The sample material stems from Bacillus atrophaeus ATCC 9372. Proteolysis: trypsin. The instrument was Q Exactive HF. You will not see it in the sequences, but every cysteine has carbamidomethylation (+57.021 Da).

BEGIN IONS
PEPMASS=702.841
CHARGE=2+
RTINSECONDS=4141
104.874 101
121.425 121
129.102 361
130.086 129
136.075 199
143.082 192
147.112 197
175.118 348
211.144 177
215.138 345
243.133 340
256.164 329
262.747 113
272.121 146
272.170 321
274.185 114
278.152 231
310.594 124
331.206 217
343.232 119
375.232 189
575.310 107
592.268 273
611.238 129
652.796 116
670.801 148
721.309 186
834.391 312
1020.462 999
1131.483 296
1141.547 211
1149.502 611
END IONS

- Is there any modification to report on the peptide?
  No reportable modification.

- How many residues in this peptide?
  A total of 13 residues.

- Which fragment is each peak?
  129.102 y1-H2O, 130.086 y1-NH3, 143.082 b2, 147.112 y1, 215.138 IE-CO internal, 243.133 IE internal, 256.164 b3, 278.152 y2, 592.268 y5, 721.309 y6, 834.391 y7, 1020.462 y9, 1131.483 y10-H2O, 1149.502 y10

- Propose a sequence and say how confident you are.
    AAIEGELENAEMK (confidence 0.99)

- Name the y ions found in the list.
  y1, y2, y5, y6, y7, y9 and y10.

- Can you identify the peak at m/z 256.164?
  m/z 256.164 is due to b3, that is, the first 3 residues (AAI), charge 1+.